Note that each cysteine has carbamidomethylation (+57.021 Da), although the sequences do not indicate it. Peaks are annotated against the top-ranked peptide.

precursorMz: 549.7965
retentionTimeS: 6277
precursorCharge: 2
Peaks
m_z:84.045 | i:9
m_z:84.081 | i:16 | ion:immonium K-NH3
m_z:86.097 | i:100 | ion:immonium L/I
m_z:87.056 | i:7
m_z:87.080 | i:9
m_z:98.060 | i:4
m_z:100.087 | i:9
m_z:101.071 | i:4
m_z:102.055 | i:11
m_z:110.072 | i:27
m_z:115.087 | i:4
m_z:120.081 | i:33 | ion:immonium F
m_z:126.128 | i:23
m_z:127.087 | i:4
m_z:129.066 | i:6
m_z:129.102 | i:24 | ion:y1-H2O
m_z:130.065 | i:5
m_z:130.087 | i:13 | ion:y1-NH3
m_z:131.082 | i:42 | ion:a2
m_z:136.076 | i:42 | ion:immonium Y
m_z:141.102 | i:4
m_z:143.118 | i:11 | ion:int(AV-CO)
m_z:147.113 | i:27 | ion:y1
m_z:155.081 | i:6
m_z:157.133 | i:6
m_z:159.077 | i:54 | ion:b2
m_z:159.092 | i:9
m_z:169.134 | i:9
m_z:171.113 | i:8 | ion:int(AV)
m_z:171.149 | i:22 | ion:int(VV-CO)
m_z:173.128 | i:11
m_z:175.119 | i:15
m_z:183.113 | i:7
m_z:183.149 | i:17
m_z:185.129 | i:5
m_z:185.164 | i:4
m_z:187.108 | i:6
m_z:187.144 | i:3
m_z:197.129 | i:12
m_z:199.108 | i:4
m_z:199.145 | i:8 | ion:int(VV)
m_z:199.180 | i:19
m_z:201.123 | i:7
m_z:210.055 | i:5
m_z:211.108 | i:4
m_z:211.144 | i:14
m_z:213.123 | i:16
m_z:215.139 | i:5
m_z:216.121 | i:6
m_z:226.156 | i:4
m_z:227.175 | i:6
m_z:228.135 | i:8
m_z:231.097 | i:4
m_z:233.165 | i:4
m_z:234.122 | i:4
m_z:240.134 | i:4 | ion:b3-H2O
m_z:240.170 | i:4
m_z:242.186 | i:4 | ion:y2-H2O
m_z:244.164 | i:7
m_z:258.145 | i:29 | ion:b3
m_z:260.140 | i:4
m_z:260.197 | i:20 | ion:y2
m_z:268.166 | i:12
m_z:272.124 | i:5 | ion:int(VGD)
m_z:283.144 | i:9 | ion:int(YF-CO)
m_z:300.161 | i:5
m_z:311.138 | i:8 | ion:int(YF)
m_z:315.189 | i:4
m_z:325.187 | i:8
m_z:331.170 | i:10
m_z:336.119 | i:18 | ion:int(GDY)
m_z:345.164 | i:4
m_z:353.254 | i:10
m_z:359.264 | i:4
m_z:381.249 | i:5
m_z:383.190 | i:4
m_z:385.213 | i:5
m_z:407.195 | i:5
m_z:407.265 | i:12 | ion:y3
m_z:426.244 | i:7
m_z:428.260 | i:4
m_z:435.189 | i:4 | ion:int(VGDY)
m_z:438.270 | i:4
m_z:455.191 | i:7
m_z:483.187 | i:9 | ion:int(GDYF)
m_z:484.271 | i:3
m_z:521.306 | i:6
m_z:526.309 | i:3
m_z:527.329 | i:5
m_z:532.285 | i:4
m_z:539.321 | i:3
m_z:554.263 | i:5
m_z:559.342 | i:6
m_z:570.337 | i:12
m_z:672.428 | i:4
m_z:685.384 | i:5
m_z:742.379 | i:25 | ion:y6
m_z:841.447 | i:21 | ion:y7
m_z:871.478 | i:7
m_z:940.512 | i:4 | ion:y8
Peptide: SAVVGDYFLK (prob. 0.99)
Molecular formula: C52H79N11O15
Explained intensity: 52%
Backbone bonds with an ion: 6 of 9
Termini: one end was not made by the enzyme
Stretches of unproven order: S1-A2, G5-Y7

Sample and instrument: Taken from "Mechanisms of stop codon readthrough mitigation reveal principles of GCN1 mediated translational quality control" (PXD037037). Species in the dataset: Caenorhabditis elegans and Homo sapiens. Protease: trypsin. Instrument = Q Exactive HF; fragmentation = HCD.